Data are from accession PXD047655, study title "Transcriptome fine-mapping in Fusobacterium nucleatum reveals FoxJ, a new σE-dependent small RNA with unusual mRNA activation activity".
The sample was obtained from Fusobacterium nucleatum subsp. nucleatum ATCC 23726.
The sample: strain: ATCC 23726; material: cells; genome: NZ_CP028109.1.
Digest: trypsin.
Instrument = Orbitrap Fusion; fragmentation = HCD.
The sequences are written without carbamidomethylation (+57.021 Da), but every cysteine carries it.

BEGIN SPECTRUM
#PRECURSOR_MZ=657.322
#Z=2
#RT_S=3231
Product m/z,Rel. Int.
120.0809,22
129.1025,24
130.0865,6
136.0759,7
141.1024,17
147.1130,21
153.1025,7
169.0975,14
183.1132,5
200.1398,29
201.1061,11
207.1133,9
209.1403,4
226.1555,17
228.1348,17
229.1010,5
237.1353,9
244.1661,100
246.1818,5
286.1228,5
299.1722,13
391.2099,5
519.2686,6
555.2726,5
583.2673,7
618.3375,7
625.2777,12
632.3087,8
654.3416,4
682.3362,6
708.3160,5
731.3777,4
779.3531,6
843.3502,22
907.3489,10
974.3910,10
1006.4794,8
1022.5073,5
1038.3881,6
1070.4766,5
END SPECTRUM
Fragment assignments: y2 244.17, a2 200.14, y1-H2O 129.10, y1 147.11, b2 228.13, y2-H2O 226.16, b3 299.17, internal-HV 237.14, b10-CH4SO 1006.48, y6 632.31, b6-CH4SO 618.34, b5 583.27, y1-NH3 130.09, b5-CH4SO 519.27, b6 682.34, y10-CH4SO 1022.51, b10 1070.48, a5 555.27, y7 731.38, a6 654.34, internal-HV-CO 209.14
Candidates, best first:
1. NIAM[Oxidation]HVAAMDPK (almost certain)
Chemical formula: C55H92N16O17S2
Calculated mass: 1312.6268 Da
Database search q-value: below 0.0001
Protein match: Elongation factor Ts (tsf, Q8R600)
Position in protein: 184-195
Organism: Fusobacterium nucleatum
Measured neutral mass: 1312.629 Da
Residues whose order the peaks leave open: N1-I2, M4-H5, A7-D10